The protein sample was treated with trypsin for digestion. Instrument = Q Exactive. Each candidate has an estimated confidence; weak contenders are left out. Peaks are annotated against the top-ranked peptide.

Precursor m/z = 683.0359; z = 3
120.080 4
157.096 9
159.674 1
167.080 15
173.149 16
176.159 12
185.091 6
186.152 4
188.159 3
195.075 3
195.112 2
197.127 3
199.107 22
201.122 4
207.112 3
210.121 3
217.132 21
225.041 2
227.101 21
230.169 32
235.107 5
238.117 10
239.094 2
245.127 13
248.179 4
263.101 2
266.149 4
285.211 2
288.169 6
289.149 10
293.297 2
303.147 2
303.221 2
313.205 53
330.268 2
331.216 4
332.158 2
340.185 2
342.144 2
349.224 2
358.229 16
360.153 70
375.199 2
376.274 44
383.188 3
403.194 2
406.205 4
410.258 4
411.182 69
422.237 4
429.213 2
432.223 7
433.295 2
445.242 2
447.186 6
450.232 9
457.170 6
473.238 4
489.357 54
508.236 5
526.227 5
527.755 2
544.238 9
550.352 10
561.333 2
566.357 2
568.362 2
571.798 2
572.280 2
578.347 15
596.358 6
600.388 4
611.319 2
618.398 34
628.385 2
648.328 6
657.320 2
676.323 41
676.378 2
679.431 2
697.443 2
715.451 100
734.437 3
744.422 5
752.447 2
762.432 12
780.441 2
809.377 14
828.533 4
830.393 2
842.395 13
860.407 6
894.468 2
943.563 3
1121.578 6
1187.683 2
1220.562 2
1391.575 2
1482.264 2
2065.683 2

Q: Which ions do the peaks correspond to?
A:
120.08	imm(F)
157.10	internal PS-CO
167.08	internal PS-H2O
185.09	internal PS
195.11	internal PP
199.11	internal PE-CO
217.13	internal PF-CO
227.10	internal PE
230.17	cleaved tag
235.11	internal FD-CO
245.13	internal PF
263.10	internal FD
266.15	internal PPA
332.16	internal SPF
340.19	internal LPE
349.22	y4-H2O++
358.23	y4++
360.15	internal PFD
376.27	y1
383.19	a1
410.26	b2-H3PO4
411.18	b1
429.21	internal PSPF
447.19	internal SPFD
450.23	internal PPAPS
473.24	internal PFDL
489.36	y2
508.24	b2
544.24	internal PSPFD
578.35	b4-H3PO4
600.39	y3-H2O
618.40	y3
648.33	a4
657.32	internal PSPFDL
676.32	b4
697.44	y4-H2O
715.45	y4
762.43	b6-H3PO4
828.53	y5
842.40	b6-H2O
860.41	b6
943.56	y6
1121.58	b9-H3PO4
1187.68	y8

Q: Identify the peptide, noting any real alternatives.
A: [TMT6plex]-T[Phospho]PPAPSPFDLPELK[TMT6plex] 99%

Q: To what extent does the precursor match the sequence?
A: The theoretical m/z is 683.0354, which gives an error of +0.7 ppm.

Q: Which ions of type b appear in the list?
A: b1, b2, b4 and b6.

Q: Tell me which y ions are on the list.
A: y1, y2, y3, y4, y5, y6 and y8.

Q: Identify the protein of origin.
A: Chromosome-associated kinesin KIF4A (KIF4A, O95239), residues 1181 to 1194.